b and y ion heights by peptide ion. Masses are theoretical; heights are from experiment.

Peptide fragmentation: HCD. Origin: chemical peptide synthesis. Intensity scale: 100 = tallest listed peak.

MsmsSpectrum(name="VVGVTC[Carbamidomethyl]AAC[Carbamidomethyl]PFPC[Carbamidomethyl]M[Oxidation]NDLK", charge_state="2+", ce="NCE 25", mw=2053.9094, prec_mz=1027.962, peakList=[(147.11, 4.2, "y1"), (199.14, 8.1, "b2"), (256.17, 16.5, "b3"), (260.20, 3.8, "y2"), (355.23, 5.9, "b4"), (375.22, 1.6, "y3"), (456.28, 5.7, "b5"), (489.27, 1.8, "y4"), (616.31, 5.3, "b6"), (636.30, 3.8, "y5"), (649.27, 1.5, "y10++"), (687.35, 10.6, "b7"), (758.39, 16.6, "b8"), (796.33, 3.5, "y6"), (800.32, 2.1, "y13++"), (850.85, 12.0, "y14++"), (893.39, 76.8, "y7"), (918.42, 20.0, "b9"), (928.89, 9.9, "y16++"), (978.43, 4.2, "y17++"), (1040.45, 7.0, "y8"), (1137.51, 100.0, "y9"), (1162.54, 16.8, "b11"), (1297.54, 51.1, "y10"), (1368.57, 30.7, "y11"), (1419.62, 1.6, "b13"), (1439.61, 16.4, "y12"), (1599.64, 15.5, "y13"), (1700.69, 19.8, "y14"), (1856.78, 1.6, "y16")])

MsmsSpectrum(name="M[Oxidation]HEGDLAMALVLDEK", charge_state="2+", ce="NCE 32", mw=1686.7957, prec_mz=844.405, peakList=[(147.11, 43.2, "y1"), (276.16, 63.8, "y2"), (285.10, 100.0, "b2"), (391.18, 47.5, "y3"), (414.14, 42.6, "b3"), (451.18, 12.1, "b8++"), (471.17, 3.7, "b4"), (486.70, 20.9, "b9++"), (504.27, 67.7, "y4"), (543.24, 12.8, "b10++"), (586.19, 32.4, "b5"), (603.33, 39.0, "y5"), (699.28, 18.9, "b6"), (716.42, 17.8, "y6"), (770.31, 30.5, "b7"), (770.89, 30.9, "y14++"), (901.35, 17.2, "b8"), (918.50, 24.7, "y8"), (972.39, 52.5, "b9"), (989.53, 32.2, "y9"), (1085.48, 34.5, "b10"), (1102.62, 18.1, "y10"), (1184.54, 15.6, "b11"), (1217.64, 8.6, "y11"), (1274.67, 45.6, "y12"), (1403.71, 48.5, "y13"), (1540.77, 4.5, "y14")])

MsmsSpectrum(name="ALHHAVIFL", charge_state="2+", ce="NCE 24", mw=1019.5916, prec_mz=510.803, peakList=[(132.10, 29.4, "y1"), (185.13, 3.2, "b2"), (279.17, 77.8, "y2"), (315.18, 5.5, "b6++"), (322.19, 1.5, "b3"), (371.72, 22.7, "b7++"), (392.25, 9.5, "y3"), (418.74, 1.6, "y7++"), (445.26, 63.9, "b8++"), (459.25, 3.3, "b4"), (530.28, 8.5, "b5"), (629.35, 44.6, "b6"), (699.42, 1.5, "y6"), (742.44, 100.0, "b7"), (836.48, 9.4, "y7"), (889.50, 31.1, "b8")])

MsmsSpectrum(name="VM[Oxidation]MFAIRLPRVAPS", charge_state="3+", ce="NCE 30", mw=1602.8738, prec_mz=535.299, peakList=[(106.05, 1.5, "y1"), (203.10, 5.0, "y2"), (247.11, 9.3, "b2"), (378.15, 1.6, "b3"), (448.28, 0.8, "y8++"), (504.82, 1.4, "y9++"), (529.31, 1.0, "y5"), (540.34, 7.4, "y10++"), (613.87, 23.9, "y11++"), (626.36, 1.8, "y6"), (679.39, 100.0, "y12++"), (701.40, 4.2, "b12++"), (739.45, 0.9, "y7"), (752.91, 51.2, "y13++")])

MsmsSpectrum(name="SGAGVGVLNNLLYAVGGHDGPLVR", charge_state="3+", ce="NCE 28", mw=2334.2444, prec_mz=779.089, peakList=[(145.06, 3.0, "b2"), (175.12, 4.4, "y1"), (216.10, 4.4, "b3"), (273.12, 22.5, "b4"), (372.19, 25.1, "b5"), (425.73, 1.7, "y8++"), (429.21, 5.2, "b6"), (454.24, 1.8, "y9++"), (503.78, 2.0, "y10++"), (528.28, 8.3, "b7"), (539.29, 3.1, "y11++"), (541.35, 9.6, "y5"), (620.83, 4.0, "y12++"), (641.36, 2.1, "b8"), (656.37, 3.8, "y6"), (677.37, 4.8, "y13++"), (733.91, 4.4, "y14++"), (790.93, 8.4, "y15++"), (847.95, 25.2, "y16++"), (850.45, 3.5, "y8"), (904.49, 47.6, "y17++"), (907.47, 17.4, "y9"), (954.03, 12.5, "y18++"), (982.53, 100.0, "b11"), (982.54, 100.0, "y19++"), (1006.54, 9.0, "y10"), (1032.07, 6.2, "y20++"), (1060.58, 9.5, "y21++"), (1077.58, 9.7, "y11"), (1240.64, 7.1, "y12"), (1353.73, 3.5, "y13")])

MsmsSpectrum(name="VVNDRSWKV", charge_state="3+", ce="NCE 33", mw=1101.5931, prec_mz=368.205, peakList=[(118.09, 41.4, "y1"), (199.14, 19.0, "b2"), (246.18, 49.3, "y2"), (452.74, 40.4, "y7++"), (493.26, 15.3, "b8++"), (502.27, 24.7, "y8++"), (790.42, 26.8, "y6"), (904.46, 100.0, "y7")])

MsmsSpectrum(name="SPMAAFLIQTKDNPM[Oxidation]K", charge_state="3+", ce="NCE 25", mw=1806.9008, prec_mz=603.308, peakList=[(147.11, 3.7, "y1"), (185.09, 22.3, "b2"), (316.13, 9.7, "b3"), (387.17, 21.9, "b4"), (391.20, 4.8, "y3"), (458.21, 11.8, "b5"), (489.24, 5.0, "y8++"), (505.24, 7.5, "y4"), (545.78, 9.6, "y9++"), (602.32, 13.8, "y10++"), (605.28, 4.0, "b6"), (620.27, 5.3, "y5"), (652.34, 4.1, "b12++"), (675.86, 41.4, "y11++"), (709.36, 1.6, "b13++"), (711.38, 78.8, "y12++"), (718.36, 6.5, "b7"), (746.90, 99.4, "y13++"), (748.37, 3.4, "y6"), (812.42, 100.0, "y14++"), (831.44, 3.9, "b8"), (849.41, 9.2, "y7"), (860.94, 7.7, "y15++"), (977.47, 8.2, "y8")])

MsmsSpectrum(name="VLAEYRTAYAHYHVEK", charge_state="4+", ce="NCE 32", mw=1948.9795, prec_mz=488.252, peakList=[(147.11, 31.2, "y1"), (213.16, 19.7, "b2"), (276.16, 14.4, "y2"), (284.20, 1.1, "b3"), (375.22, 8.8, "y3"), (406.71, 17.7, "y6++"), (442.22, 5.4, "y7++"), (512.28, 16.0, "y4"), (513.26, 14.7, "y12+++"), (523.76, 3.1, "y8++"), (556.27, 9.1, "y13+++"), (559.27, 1.4, "y9++"), (576.30, 0.8, "b5"), (579.95, 100.0, "y14+++"), (609.80, 2.2, "y10++"), (617.64, 44.8, "y15+++"), (675.35, 31.9, "y5"), (687.85, 1.5, "y11++"), (769.38, 9.6, "y12++"), (788.39, 5.1, "b13++"), (812.40, 8.6, "y6"), (833.90, 13.3, "y13++"), (869.42, 16.3, "y14++"), (883.44, 4.8, "y7"), (1046.51, 1.8, "y8")])

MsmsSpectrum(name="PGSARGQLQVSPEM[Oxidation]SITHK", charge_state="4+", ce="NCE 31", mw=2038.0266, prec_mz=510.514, peakList=[(147.11, 16.1, "y1"), (155.08, 10.4, "b2"), (242.11, 2.3, "b3"), (284.17, 12.9, "y2"), (293.17, 4.3, "y5++"), (327.67, 8.5, "b7++"), (366.69, 14.0, "y6++"), (384.21, 12.8, "b8++"), (385.22, 21.1, "y3"), (431.21, 4.1, "y7++"), (448.24, 100.0, "b9++"), (469.25, 4.4, "b5"), (479.74, 46.3, "y8++"), (497.78, 41.1, "b10++"), (505.26, 13.7, "y13+++"), (523.25, 11.5, "y9++"), (524.27, 4.5, "y14+++"), (541.29, 42.2, "b11++"), (572.79, 3.8, "y10++"), (585.34, 34.2, "y5"), (628.99, 3.5, "y17+++"), (648.00, 3.9, "y18+++"), (654.33, 19.0, "b7"), (654.34, 19.0, "b13++"), (732.37, 20.6, "y6"), (767.42, 7.7, "b8"), (861.41, 6.7, "y7"), (895.47, 12.8, "b9"), (958.47, 22.5, "y8"), (994.54, 4.0, "b10"), (1045.50, 4.0, "y9"), (1081.57, 2.9, "b11")])

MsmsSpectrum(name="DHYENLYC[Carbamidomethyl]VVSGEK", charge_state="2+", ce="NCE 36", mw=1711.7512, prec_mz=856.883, peakList=[(147.11, 10.1, "y1"), (253.09, 100.0, "b2"), (276.16, 3.0, "y2"), (333.18, 11.0, "y3"), (416.16, 27.3, "b3"), (420.21, 31.1, "y4"), (468.20, 0.6, "b7++"), (519.28, 16.3, "y5"), (545.20, 7.7, "b4"), (548.21, 0.5, "b8++"), (618.35, 6.4, "y6"), (659.24, 9.6, "b5"), (772.33, 13.7, "b6"), (778.38, 9.0, "y7"), (799.37, 0.8, "y13++"), (935.39, 6.3, "b7"), (941.44, 7.0, "y8"), (1054.52, 2.9, "y9"), (1095.42, 3.0, "b8"), (1168.57, 3.3, "y10"), (1194.49, 1.5, "b9"), (1293.56, 0.6, "b10"), (1297.61, 4.0, "y11"), (1460.67, 3.4, "y12")])

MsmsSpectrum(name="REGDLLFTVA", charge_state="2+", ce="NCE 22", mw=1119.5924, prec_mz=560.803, peakList=[(189.12, 44.9, "y2"), (290.17, 22.6, "y3"), (342.69, 2.3, "b6++"), (416.22, 11.9, "b7++"), (437.24, 9.9, "y4"), (466.75, 49.0, "b8++"), (516.28, 13.3, "b9++"), (571.28, 2.2, "b5"), (684.37, 37.5, "b6"), (831.44, 57.3, "b7"), (932.48, 100.0, "b8")])